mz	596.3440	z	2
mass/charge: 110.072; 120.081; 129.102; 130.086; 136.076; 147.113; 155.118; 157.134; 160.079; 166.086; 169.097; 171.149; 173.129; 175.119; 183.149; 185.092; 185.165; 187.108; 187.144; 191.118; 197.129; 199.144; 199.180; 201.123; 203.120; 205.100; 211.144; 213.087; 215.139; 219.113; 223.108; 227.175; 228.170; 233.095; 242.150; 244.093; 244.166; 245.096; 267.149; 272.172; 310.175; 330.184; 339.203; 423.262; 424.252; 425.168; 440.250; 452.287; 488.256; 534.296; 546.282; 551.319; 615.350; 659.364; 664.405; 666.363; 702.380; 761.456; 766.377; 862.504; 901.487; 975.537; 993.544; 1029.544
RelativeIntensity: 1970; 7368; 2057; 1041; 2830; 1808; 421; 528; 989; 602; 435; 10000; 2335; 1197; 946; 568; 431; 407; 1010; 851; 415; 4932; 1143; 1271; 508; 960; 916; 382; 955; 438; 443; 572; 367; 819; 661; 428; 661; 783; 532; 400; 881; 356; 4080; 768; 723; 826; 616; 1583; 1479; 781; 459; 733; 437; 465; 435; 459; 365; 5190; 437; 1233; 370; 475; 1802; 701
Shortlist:
- VVMTPLQLYK (prob. 99%)
Precursor mass error: +0.1 ppm | Backbone bonds with an ion: 8 of 9 | From protein: LYR motif-containing protein 9 (SFRICE_011398, A0A2H1W0P2)
Fragment matches: y1-H2O 129.102, y1-NH3 130.086, immonium Y 136.076, y1 147.113, a2 171.149, int. PL-CO 183.149, b2 199.144, int. MT-CO 205.100, int. PL 211.144, int. MT 233.095, int. LQ 242.150, y2 310.175, b3 330.184, int. PLQ 339.203, y3 423.262, int. TPLQ 440.250, int. PLQL 452.287, y4-NH3 534.296, y4 551.319, int. PLQLY 615.350, y5 664.405, y6 761.456, y7 862.504, y8-H2O 975.537, y8 993.544

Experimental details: Species listed for the study: Spodoptera frugiperda and Trichoplusia ni. Sample details: strain: Sf21; material: cells; extract: tryptic peptides, high pH reversed-phase prefractionated; method: MaxQuant Andromeda peak list, HCD FTMS. Proteins were digested with trypsin. Peaks come from MaxQuant's processed lists, in which most multiply charged fragments are given as 1+.